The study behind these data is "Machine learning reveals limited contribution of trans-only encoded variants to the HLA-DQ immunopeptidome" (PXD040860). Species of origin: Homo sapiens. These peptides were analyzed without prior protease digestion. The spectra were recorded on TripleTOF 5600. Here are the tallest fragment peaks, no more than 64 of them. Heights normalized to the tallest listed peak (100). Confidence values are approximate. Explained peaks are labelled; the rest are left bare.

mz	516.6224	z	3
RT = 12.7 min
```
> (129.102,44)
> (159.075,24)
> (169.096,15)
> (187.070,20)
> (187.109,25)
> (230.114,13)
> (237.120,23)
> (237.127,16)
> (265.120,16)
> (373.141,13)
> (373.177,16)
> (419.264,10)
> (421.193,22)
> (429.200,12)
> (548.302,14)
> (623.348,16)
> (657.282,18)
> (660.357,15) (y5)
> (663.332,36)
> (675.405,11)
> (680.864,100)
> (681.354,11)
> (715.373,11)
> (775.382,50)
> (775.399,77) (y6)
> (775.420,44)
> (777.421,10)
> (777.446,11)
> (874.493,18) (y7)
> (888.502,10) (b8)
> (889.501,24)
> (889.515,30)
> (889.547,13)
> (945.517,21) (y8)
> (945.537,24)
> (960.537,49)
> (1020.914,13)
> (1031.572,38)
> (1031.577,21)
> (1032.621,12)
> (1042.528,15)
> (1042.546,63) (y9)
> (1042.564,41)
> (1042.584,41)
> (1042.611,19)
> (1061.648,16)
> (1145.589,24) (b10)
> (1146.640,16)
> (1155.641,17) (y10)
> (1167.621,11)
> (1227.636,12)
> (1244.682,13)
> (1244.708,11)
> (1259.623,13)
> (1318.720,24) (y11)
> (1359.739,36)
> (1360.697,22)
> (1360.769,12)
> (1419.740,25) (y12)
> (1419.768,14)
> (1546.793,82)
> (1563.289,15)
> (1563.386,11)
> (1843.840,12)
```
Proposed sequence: KTYLPAVDEKLRD
Conf.: 99%
Theoretical neutral mass: 1546.8355 Da
Precursor mass error: +6.4 ppm
Explained intensity: 19%
Bond coverage: 9 of 12
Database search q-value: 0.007
Protein: Apolipoprotein C-II (APOC2, P02655)
Location: 61-73
Residues the ladder does not order: E9-K10, L11-D13